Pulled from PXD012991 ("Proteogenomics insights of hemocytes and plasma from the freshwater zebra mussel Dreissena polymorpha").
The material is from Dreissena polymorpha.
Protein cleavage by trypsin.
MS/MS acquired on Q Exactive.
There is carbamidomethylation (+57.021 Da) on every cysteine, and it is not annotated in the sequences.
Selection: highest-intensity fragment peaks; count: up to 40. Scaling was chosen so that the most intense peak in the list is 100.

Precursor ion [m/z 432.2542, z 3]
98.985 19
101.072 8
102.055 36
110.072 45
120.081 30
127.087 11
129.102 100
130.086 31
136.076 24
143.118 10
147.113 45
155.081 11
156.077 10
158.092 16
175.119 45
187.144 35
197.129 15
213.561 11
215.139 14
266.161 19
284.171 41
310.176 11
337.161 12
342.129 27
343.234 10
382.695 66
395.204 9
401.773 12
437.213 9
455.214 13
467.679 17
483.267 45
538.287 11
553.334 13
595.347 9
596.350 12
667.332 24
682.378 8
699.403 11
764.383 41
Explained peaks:
immonium Q	101.072
immonium E	102.055
immonium H	110.072
y1-H2O	129.102
y1-NH3	130.086
y1	147.113
y2-H2O	266.161
y2	284.171
internal-AQH	337.161
b3	343.234
y3-NH3	395.204
y4	483.267
b5-NH3	553.334
y5	596.350
b6-NH3	682.378
b6	699.403
Possible identities:
#1 KTILNEIAQHK: very high
Mods: none | Molecular formula: C57H99N17O17 | Intensity explained: 48% | Backbone bonds with an ion: 5 of 10 | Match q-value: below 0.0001 | Neutral mass: 1293.741 Da | Order not shown by the fragments: K1-I3, L4-E6, A8-Q9